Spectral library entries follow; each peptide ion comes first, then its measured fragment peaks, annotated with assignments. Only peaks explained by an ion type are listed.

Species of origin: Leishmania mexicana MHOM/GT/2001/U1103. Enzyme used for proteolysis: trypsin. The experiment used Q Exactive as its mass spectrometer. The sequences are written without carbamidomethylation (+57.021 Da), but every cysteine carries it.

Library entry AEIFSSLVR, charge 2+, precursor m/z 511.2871
72.082	22	V immonium
84.045	8	E-H2O immonium
86.097	100	L/I immonium
102.055	19	E immonium
120.081	30	F immonium
158.093	2	y1-NH3
173.092	33	a2
173.128	2	int SL-CO
175.119	26	y1
201.087	48	b2
201.122	2	int SL
257.160	3	y2-NH3
274.187	2	y2
314.170	2	b3
474.306	7	y4
561.336	35	y5
690.390	2	y6-H2O
708.404	51	y6
821.489	20	y7
Conf.: 99%